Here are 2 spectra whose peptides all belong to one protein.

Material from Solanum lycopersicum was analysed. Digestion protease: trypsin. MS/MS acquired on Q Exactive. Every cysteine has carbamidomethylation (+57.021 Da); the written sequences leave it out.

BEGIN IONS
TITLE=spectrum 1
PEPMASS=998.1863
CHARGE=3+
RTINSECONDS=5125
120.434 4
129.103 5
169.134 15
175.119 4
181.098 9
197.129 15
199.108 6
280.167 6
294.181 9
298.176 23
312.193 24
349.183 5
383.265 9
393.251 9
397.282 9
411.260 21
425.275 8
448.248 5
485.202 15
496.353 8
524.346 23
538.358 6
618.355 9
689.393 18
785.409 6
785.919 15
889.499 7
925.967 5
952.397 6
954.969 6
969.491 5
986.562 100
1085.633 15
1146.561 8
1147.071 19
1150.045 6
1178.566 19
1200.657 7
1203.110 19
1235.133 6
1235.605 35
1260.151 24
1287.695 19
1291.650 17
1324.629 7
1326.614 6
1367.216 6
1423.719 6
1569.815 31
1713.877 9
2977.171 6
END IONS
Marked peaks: y1+ +R 175.119, y3+ +SS 349.183, y4+ +V 448.248, y6+ +AV 618.355, y7+ +A 689.393, y9+ +SI 889.499, y10+ +P 986.562, y11+ +V 1085.633, y12+ +D 1200.657, y13+ +S 1287.695, y16+ +PGQ 1569.815, y16++ 785.409, y18+ +GS 1713.877, y19++ +H 925.967, y20++ +S 969.491, y23++ +M[Oxidation]DV 1150.045, y24++ +G 1178.566, y26++ +IL 1291.650, b2+ +VP 197.129, b3+ +T 298.176, b4+ +I 411.260, b5+ +I 524.346, b14+ 1423.719, y24-CH4SO++ 1146.561, b3-H2O+ 280.167, b4-H2O+ 393.251, a2+ 169.134, a4+ 383.265, int(PT-H2O) 181.098, int(PT) 199.108, int(PTI-H2O) 294.181, int(PTI) 312.193, int(IILG) 397.282, int(PTII) 425.275, int(PGQSD) 485.202, int(PTIIL) 538.358, y24-CH4SO++ iso1 1147.071
Suggested sequence: VPTIILGM[Oxidation]DVSHGSPGQSDVPSIAAVVSSR
Confidence in the match: high, 99%

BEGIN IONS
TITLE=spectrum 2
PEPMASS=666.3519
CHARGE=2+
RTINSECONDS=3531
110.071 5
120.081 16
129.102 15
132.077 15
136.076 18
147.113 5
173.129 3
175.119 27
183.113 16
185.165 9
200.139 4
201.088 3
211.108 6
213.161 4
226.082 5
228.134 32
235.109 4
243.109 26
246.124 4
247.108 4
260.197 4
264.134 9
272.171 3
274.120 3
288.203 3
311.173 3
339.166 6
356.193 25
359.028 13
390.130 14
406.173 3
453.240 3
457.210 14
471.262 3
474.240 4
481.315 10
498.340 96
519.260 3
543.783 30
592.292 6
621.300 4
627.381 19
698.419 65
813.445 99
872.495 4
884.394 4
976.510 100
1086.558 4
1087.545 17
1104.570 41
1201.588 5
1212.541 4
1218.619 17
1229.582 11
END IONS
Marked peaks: y1+ +R 175.119, y2+ +L 288.203, y4+ +PL 498.340, y5+ +E 627.381, y6+ +A 698.419, y7+ +D 813.445, y8+ +Y 976.510, y9+ +Q 1104.570, y10+ +N 1218.619, b2+ +IN 228.134, b3+ +Q 356.193, b4+ +Y 519.260, y4-NH3+ 481.315, y9-H2O+ 1086.558, y9-NH3+ 1087.545, y9-H2O++ 543.783, y10-NH3+ 1201.588, b2-NH3+ 211.108, b3-NH3+ 339.166, a2+ 200.139, int(AE) 201.088, int(NQ) 243.109, int(NQY) 406.173, Y immonium 136.076
Suggested sequence: INQYDAEPLLR
Confidence in the match: high, 99%

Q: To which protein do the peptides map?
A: AGO4A (AGO4A, K4AT92).

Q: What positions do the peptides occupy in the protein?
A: INQYDAEPLLR (431-441), VPTIILGMDVSHGSPGQSDVPSIAAVVSSR (636-665).

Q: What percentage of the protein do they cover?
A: 41 of 909 amino acid residues (5%).